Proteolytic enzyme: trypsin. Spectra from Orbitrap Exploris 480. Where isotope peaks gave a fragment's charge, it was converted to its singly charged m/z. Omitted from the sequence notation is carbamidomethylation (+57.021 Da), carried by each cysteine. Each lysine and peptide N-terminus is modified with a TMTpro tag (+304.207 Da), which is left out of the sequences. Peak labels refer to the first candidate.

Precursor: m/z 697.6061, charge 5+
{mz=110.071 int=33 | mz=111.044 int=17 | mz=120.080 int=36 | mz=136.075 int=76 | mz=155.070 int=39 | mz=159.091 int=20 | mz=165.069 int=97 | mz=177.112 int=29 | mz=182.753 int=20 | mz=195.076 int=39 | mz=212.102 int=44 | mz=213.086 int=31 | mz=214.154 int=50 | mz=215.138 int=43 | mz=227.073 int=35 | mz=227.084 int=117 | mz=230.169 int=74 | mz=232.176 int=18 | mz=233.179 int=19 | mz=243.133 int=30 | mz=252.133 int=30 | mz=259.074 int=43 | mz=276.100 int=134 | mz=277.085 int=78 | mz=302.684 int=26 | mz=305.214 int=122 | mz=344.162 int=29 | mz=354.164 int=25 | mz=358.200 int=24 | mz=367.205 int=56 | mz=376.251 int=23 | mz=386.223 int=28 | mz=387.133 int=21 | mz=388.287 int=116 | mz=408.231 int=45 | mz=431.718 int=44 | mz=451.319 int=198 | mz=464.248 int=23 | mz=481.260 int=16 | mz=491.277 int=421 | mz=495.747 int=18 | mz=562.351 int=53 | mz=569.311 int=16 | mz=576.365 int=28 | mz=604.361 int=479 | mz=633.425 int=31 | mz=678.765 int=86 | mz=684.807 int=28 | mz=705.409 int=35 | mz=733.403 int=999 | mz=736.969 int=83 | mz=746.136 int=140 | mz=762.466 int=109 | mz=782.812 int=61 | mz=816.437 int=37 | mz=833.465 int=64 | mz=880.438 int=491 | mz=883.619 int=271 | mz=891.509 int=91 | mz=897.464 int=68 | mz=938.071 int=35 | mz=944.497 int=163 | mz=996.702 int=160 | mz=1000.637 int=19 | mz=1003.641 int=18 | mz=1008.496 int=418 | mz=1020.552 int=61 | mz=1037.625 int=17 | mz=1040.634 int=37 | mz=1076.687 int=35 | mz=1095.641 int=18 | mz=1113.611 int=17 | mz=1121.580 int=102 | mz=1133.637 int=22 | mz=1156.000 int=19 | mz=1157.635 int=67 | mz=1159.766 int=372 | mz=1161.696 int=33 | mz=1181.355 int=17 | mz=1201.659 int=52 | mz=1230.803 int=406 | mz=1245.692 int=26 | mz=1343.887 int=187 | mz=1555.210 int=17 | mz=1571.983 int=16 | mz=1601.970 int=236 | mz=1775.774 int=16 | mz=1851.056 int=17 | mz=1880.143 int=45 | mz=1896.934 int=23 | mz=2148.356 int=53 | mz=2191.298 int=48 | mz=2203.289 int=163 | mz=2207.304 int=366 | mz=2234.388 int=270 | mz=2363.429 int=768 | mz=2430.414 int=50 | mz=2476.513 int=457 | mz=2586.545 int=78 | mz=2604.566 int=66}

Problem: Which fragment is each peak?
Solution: 136.075 [imm. Y]; 215.138 [int LE-CO]; 243.133 [int LE]; 259.074 [int EM(+15.99)-H2O]; 276.100 [int M(+15.99)Q]; 277.085 [int EM(+15.99)]; 305.214 [whole tag]; 376.251 [b1]; 451.319 [y1]; 491.277 [b2]; 562.351 [int KE]; 576.365 [a3]; 604.361 [b3]; 633.425 [int SLK]; 678.765 [y9(3+)]; 684.807 [precursor-CH4SO(5+)]; 705.409 [a4]; 733.403 [b4]; 736.969 [y7(2+)]; 762.466 [int ESLK]; 816.437 [b5-CH4SO]; 880.438 [b5]; 883.619 [y2]; 944.497 [b6-CH4SO]; 996.702 [y3]; 1008.496 [b6]; 1121.580 [b7]; 1159.766 [y4]; 1230.803 [y5]; 1343.887 [y6]; 1601.970 [y8]; 2234.388 [y11]; 2363.429 [y12]; 2476.513 [y13]; 2586.545 [y14-H2O]; 2604.566 [y14]

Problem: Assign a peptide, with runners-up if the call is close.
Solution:
  ADLEM(+15.99)QIESLKEELAYLKK - 99%

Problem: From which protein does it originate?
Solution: Keratin, type I cytoskeletal 14 (Krt14, Q6IFV1), residues 240 to 258 (other genes whose proteins hold it: 1).